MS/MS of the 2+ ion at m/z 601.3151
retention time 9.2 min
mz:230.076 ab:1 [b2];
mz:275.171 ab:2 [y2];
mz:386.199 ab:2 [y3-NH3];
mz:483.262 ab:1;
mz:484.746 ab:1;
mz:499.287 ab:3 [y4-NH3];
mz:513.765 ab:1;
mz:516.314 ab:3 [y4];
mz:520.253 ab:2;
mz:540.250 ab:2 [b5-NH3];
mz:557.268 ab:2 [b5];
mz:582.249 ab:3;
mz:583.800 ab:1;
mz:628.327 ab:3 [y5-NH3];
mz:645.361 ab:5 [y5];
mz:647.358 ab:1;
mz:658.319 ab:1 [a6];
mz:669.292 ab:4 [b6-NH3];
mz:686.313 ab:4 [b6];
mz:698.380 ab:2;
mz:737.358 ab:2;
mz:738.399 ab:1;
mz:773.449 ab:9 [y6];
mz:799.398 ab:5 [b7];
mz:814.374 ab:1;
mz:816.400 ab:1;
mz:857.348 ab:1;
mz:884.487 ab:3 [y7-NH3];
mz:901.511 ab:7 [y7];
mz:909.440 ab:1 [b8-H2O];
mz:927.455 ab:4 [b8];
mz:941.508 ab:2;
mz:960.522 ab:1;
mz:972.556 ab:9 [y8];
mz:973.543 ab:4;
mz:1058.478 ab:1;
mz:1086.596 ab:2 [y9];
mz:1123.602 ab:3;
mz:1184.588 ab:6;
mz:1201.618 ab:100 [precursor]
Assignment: DNAQKELQQK
Chance of being right: 0.99
Mods: none | Elemental formula: C49H84N16O19 | Monoisotopic mass: 1200.6099 Da | Precursor error: +4.8 ppm | Cleavages seen: 8 of 9 | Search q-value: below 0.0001 | Order not shown by the fragments: Q9-K10

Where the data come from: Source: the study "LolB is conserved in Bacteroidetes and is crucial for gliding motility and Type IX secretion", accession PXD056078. Organism(s): Flavobacterium johnsoniae. The digesting enzyme was trypsin. Analysis was carried out on timsTOF Pro.